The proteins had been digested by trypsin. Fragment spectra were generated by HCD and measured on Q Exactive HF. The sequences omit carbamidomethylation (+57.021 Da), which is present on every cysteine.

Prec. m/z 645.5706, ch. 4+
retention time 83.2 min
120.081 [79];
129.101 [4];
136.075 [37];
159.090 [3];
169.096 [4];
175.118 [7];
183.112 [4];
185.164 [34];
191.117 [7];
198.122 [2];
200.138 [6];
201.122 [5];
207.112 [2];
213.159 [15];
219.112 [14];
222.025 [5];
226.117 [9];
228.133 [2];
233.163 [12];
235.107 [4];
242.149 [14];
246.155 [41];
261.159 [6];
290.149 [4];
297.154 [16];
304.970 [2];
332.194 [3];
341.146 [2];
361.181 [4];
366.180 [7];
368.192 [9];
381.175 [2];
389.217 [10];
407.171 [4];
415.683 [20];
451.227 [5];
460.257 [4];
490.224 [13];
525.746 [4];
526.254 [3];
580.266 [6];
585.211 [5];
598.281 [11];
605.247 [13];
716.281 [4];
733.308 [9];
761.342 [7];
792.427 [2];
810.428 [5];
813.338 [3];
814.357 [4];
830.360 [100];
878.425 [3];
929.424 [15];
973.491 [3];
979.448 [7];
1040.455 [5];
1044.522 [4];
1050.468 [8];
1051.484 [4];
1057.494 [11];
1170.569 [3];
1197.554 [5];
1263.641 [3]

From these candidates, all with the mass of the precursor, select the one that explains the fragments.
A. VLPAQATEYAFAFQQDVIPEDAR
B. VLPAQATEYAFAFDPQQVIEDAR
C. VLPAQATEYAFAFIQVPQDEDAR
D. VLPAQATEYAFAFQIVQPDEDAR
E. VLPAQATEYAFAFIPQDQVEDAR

Answer: C, VLPAQATEYAFAFIQVPQDEDAR.

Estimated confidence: near certain
Fragment ions: 120.08 immonium F, 136.08 immonium Y, 169.10 PA internal, 175.12 y1, 185.16 a2, 191.12 AF-CO internal, 198.12 PQ-CO internal, 200.14 QV-CO internal, 207.11 YA-CO internal, 213.16 b2, 219.11 AF internal, 226.12 PQ internal, 228.13 QV internal, 233.16 FI-CO internal, 235.11 YA internal, 242.15 IQ internal, 246.16 y2, 261.16 FI internal, 290.15 AFA internal, 297.15 PAQ internal, 332.19 AFI internal, 341.15 PQD internal, 361.18 y3, 366.18 FAF internal, 368.19 PAQA internal, 389.22 FIQ internal, 407.17 y7-NH3^2+, 415.68 y7^2+, 490.22 y4, 585.21 PQDED internal, 598.28 PAQATE internal, 605.25 y5, 716.28 y6-NH3, 733.31 y6, 792.43 b8-H2O, 810.43 b8, 813.34 y7-NH3, 830.36 y7, 929.42 y8, 973.49 b9, 1040.46 y9-NH3, 1044.52 b10, 1057.49 y9, 1170.57 y10